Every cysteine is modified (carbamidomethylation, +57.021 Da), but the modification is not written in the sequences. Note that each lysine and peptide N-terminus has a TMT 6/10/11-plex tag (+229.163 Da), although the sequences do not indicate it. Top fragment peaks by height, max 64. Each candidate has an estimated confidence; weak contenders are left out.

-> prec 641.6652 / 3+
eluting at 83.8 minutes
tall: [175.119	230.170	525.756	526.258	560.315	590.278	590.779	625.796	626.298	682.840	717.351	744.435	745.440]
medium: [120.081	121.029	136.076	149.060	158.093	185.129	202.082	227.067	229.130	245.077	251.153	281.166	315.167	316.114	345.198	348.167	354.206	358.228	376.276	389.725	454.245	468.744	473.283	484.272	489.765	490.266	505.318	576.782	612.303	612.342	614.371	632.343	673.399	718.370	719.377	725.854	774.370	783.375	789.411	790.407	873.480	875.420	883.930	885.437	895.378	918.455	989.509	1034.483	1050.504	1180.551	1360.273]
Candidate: DRFSAEDEALSNIAR, very strong, 99%
Chemical formula: C78[13C]4H132N23[15N]O29
Explained intensity: 55%
Bonds covered: 8 of 14
Protein match: Leucine-rich repeat flightless-interacting protein 2 (Lrrfip2, Q91WK0)
Protein positions: 15-29
Organism: Mus musculus
Observed mass: 1921.974 Da
Peak labels: y1 175.12, y4 473.28, y5 560.32, y6 673.40, y7 744.44, y8 873.48, b1 345.20, b2^2 251.15, b7 1050.50, b7^2 525.76, b8^2 590.28, b9^2 625.80, b11^2 725.85, y1-17 158.09, y2-17 229.13, b2-17 484.27, b4-17 718.37, b5-17 789.41, b6-17 918.46, b12-17^2 774.37, int(AL) 185.13, int(SN) 202.08, int(ED-18) 227.07, int(ED) 245.08, int(LSN) 315.17, int(AED) 316.11, imm(F) 120.08, tag ion 230.17, b7^2+i 526.26

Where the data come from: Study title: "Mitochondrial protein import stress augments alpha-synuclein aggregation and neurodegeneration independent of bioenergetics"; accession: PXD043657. The sample material stems from Mus musculus. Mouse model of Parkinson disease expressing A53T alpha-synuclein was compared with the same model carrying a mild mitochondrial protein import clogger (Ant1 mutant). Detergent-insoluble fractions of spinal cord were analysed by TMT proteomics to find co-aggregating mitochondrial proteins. Sample conditions: material: spinal cord, Triton X-100 insoluble fraction; extract: 0.5% Triton X-100 insoluble fraction. Proteins were subjected to digestion with trypsin. Spectra from Orbitrap Fusion Lumos.